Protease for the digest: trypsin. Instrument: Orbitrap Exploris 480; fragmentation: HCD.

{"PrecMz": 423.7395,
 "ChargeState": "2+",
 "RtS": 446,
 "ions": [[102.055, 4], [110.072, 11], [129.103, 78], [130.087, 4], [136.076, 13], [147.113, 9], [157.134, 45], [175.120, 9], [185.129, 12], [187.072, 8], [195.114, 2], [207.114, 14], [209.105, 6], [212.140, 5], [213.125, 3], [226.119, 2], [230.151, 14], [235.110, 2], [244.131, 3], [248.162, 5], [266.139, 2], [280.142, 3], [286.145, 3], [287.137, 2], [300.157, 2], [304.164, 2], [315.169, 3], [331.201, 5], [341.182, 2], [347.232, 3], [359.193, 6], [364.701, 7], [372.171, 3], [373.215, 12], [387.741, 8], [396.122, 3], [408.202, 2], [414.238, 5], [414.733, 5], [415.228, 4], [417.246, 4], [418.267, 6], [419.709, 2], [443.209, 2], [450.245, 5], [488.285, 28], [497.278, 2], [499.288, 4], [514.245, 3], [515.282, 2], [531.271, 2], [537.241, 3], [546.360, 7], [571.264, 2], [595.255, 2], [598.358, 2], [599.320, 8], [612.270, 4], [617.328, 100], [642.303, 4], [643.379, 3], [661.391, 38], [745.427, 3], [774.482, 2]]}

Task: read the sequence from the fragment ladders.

Precursor (2+) at m/z 423.7395: neutral mass 845.464 Da.

The y ladder begins at 19.018 (water plus a proton) and is read from the C-terminus:
y1 175.120: +156.102 = R
y2 304.164: +129.044 = E
y3 417.246: +113.082 = L/I
y4 488.285: +71.039 = A
y5 617.328: +129.043 = E
y6 745.427: +128.099 = K
Remaining mass between the last y ion and MH+: 101.04 = T

b ladder, read from the N-terminal end, beginning with a proton (1.007):
b2 230.151: +229.144 = a gap (could be K + T, in either order)
b3 359.193: +129.042 = E

Answer: the peptide is TKEALER, with calculated mass 845.461 Da. Caveat: nothing in these steps tells L from I.

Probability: 99%
Fragment matches: immonium E (102.055); y1 (175.120); b2-H2O (212.140); b2-NH3 (213.125); b2 (230.151); y2-NH3 (287.137); y2 (304.164); a3 (331.201); b3-H2O (341.182); b3 (359.193); y6-NH3²⁺ (364.701); y6²⁺ (373.215); p-H2O²⁺ (414.733); p-NH3²⁺ (415.228); y3 (417.246); y4 (488.285); y5-H2O (599.320); y5 (617.328); y6 (745.427)